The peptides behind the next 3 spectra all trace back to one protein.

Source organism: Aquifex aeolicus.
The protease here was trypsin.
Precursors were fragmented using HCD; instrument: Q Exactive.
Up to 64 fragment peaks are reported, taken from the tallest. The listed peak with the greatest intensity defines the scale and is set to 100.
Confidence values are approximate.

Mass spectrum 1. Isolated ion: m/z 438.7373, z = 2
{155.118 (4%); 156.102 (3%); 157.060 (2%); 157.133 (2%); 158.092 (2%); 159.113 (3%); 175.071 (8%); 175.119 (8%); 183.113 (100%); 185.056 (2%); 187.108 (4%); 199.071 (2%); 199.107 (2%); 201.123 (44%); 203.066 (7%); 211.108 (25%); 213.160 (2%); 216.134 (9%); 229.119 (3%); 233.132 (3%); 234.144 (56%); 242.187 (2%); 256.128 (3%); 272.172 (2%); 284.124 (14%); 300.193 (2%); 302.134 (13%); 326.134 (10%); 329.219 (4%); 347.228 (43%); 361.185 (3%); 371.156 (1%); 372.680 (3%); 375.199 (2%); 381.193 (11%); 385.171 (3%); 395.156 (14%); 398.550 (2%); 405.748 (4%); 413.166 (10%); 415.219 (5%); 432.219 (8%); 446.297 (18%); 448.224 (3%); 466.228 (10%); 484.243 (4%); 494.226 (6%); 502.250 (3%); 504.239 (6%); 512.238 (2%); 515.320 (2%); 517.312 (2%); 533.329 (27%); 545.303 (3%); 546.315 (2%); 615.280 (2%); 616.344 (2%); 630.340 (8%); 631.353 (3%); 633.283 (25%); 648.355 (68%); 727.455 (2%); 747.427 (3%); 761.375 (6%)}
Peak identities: 234.144 (y2) | 347.228 (y3) | 446.297 (y4) | 533.329 (y5) | 648.355 (y6) | 747.427 (y7) | 229.119 (b2) | 216.134 (y2-H2O) | 329.219 (y3-H2O) | 515.320 (y5-H2O) | 630.340 (y6-H2O) | 211.108 (b2-H2O) | 326.134 (b3-H2O) | 413.166 (b4-H2O) | 512.238 (b5-H2O) | 201.123 (a2) | 159.113 (int. SV-CO) | 175.071 (int. DS-CO) | 185.056 (int. DS-H2O) | 187.108 (int. SV) | 203.066 (int. DS) | 213.160 (int. VL) | 284.124 (int. VDS-H2O) | 300.193 (int. SVL) | 302.134 (int. VDS) | 415.219 (int. DSVL)
Peptide: EVDSVLSK
Est. probability: 99%

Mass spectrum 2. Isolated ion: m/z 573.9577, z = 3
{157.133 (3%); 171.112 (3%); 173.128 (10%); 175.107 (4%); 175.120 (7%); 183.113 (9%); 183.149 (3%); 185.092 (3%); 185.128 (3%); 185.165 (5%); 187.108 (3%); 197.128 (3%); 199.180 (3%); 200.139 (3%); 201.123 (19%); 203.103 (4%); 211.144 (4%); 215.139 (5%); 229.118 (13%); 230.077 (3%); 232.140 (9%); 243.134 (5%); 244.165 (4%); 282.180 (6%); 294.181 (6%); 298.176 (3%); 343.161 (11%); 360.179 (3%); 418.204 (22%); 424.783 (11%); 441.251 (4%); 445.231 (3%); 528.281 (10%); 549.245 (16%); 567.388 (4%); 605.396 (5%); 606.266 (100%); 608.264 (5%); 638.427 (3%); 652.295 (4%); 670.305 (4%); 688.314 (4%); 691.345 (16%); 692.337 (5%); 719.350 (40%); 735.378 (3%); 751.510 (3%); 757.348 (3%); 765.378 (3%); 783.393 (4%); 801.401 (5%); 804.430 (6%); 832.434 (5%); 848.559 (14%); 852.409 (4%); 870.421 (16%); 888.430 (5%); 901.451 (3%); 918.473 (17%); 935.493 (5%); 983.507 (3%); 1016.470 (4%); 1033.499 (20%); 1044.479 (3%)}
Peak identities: 175.120 (y1) | 232.140 (y2) | 418.204 (y4) | 549.245 (y5) | 606.266 (y6) | 719.350 (y7) | 360.179 (y7^2) | 832.434 (y8) | 203.103 (b2) | 445.231 (b4) | 688.314 (b7) | 801.401 (b8) | 888.430 (b9) | 901.451 (y9-H2O) | 185.092 (b2-H2O) | 298.176 (b3-H2O) | 670.305 (b7-H2O) | 783.393 (b8-H2O) | 870.421 (b9-H2O) | 983.507 (b10-H2O) | 175.107 (a2) | 171.112 (int. GL) | 173.128 (int. LS-CO) | 183.113 (int. LS-H2O) | 197.128 (int. TL-H2O) | 201.123 (int. LS) | 215.139 (int. TL) | 243.134 (int. LE)
Peptide: TTLEEGGLSIIGMGEGR
Est. probability: 99%
Probable second peptide in the scan: IDNLYSFFK, 2+, precursor 573.80. Ions: 229.118 (b2) | 294.181 (y2) | 343.161 (b3) | 441.251 (y3) | 528.281 (y4) | 691.345 (y5) | 804.430 (y6) | 918.473 (y7) | 1033.499 (y8)

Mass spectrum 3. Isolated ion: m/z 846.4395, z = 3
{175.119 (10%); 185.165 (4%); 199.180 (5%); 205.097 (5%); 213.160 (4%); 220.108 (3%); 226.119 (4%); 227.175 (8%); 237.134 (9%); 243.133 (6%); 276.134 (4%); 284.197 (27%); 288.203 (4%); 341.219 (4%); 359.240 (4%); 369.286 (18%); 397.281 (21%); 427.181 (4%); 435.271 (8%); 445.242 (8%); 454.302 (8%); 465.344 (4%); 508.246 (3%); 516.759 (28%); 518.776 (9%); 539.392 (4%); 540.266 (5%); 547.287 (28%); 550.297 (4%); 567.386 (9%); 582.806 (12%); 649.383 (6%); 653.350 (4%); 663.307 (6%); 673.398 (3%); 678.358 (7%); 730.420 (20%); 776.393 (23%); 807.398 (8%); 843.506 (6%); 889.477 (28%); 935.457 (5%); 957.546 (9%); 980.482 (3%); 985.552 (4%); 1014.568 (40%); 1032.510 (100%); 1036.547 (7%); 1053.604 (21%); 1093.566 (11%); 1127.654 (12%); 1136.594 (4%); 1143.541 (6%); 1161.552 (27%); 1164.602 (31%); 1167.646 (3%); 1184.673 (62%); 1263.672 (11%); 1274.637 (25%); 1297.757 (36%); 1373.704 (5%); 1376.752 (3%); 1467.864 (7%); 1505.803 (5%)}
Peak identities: 175.119 (y1) | 288.203 (y2) | 435.271 (y3) | 550.297 (y4) | 678.358 (y5) | 807.398 (y6) | 935.457 (y7) | 1032.510 (y8) | 516.759 (y8^2) | 1161.552 (y9) | 1274.637 (y10) | 1373.704 (y11) | 237.134 (b2) | 663.307 (b6) | 776.393 (b7) | 889.477 (b8) | 445.242 (b8^2) | 1036.547 (b9) | 518.776 (b9^2) | 1093.566 (b10) | 547.287 (b10^2) | 1164.602 (b11) | 582.806 (b11^2) | 1263.672 (b12) | 1376.752 (b13) | 1505.803 (b14) | 508.246 (y8-NH3^2) | 1143.541 (y9-H2O) | 185.165 (int. VL-CO) | 199.180 (int. II-CO) | 205.097 (int. FG) | 213.160 (int. VL) | 226.119 (int. PQ) | 227.175 (int. II) | 243.133 (int. EI) | 276.134 (int. FGA) | 284.197 (int. AVL) | 341.219 (int. GAVL) | 427.181 (int. PEAE) | 540.266 (int. PEAEI) | 653.350 (int. PEAEII)
Peptide: VHPEAEIIFGAVLEPQEQDFIR
Est. probability: 99%

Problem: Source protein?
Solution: Cell division protein FtsZ (ftsZ, O66809).

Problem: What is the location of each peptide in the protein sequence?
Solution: EVDSVLSK (181-188), TTLEEGGLSIIGMGEGR (212-228), VHPEAEIIFGAVLEPQEQDFIR (283-304).

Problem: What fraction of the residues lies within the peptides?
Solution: The covered part amounts to 47 of 367 residues (13%).